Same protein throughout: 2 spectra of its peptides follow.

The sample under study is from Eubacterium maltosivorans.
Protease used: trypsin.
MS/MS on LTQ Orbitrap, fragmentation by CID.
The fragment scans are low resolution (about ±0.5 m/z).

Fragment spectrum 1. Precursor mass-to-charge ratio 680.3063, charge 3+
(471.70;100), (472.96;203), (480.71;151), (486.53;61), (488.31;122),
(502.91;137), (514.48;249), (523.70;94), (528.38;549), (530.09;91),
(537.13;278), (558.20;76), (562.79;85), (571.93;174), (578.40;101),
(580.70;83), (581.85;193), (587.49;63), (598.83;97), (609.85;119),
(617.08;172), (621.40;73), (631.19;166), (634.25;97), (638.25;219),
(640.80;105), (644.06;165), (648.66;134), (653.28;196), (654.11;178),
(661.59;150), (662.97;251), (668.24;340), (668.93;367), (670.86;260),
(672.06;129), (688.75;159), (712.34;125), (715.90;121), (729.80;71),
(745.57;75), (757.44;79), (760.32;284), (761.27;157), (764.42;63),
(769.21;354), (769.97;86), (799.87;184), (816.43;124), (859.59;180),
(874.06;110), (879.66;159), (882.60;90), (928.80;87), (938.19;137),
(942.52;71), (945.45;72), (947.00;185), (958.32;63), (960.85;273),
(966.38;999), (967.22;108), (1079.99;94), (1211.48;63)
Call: MGRVDEGNTLSDFDPEEK
Confidence in the match: 0.99
Lower-ranked matches: -
Identified fragments:
528.38,b10-H2O++
745.57,b7
764.42,y6
769.21,b14++
859.59,b8
879.66,y7
882.60,b16++
942.52,b9-H2O
966.38,y8
967.22,y8 13C

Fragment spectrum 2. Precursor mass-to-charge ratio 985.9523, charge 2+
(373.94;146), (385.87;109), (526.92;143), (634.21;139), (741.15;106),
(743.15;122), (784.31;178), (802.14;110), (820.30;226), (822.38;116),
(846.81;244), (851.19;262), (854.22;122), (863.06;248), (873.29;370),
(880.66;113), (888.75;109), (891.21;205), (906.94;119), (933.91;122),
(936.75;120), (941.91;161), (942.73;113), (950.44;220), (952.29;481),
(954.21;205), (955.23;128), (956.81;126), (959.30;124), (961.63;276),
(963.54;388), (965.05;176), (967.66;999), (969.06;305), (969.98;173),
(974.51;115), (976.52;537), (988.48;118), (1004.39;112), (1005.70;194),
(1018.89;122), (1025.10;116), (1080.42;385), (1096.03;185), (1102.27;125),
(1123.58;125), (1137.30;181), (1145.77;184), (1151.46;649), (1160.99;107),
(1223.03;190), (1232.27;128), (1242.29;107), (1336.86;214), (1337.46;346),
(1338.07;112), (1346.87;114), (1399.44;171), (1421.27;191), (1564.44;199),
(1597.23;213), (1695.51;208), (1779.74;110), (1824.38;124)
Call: EMIMESVAQTSEDLMEK
Confidence in the match: 0.90
Lower-ranked matches: -
Identified fragments:
373.94,b3
634.21,b5
802.14,b7-H2O
820.30,b7
851.19,y7
873.29,b8-H2O
891.21,b8
952.29,y8
976.52,prec-H2O++
1080.42,y9
1102.27,b10-H2O
1151.46,y10
1337.46,y12
1564.44,b14
1695.51,b15

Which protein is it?
Elongation factor G (fusA, A0A4P9CBN8).

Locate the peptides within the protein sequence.
MGRVDEGNTLSDFDPEEK (39-56), EMIMESVAQTSEDLMEK (208-224).

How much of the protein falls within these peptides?
35 of its 694 residues (5%).